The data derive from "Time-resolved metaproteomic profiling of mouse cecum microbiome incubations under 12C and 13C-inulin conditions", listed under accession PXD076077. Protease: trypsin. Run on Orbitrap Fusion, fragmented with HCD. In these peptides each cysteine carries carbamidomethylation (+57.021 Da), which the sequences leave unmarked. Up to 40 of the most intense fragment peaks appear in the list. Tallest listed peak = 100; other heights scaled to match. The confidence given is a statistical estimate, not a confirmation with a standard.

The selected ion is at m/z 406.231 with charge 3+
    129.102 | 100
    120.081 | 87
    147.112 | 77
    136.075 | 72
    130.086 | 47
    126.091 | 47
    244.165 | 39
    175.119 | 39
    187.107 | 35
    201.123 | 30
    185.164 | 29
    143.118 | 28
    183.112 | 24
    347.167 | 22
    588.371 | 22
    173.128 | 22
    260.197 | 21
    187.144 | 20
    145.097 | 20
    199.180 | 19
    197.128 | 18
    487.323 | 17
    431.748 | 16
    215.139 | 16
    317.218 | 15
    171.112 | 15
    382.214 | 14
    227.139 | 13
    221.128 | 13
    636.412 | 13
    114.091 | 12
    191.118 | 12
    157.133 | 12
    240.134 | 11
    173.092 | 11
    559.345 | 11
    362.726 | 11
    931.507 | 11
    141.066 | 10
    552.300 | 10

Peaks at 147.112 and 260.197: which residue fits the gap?
Spacing 113.085 -> leucine or isoleucine (L/I), residue mass 113.084.

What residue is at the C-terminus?
Lysine, i.e. K.

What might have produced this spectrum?
LTADEKDALLK, probability 0.99

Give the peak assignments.
147.112 y1, 260.197 y2, 187.144 y3++, 559.345 y5, 931.507 y8, 552.300 y10++, 215.139 b2, 129.102 y1-H2O, 130.086 y1-NH3, 197.128 b2-H2O

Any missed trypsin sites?
Yes; the enzyme missed 1, after K6.

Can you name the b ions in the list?
b2.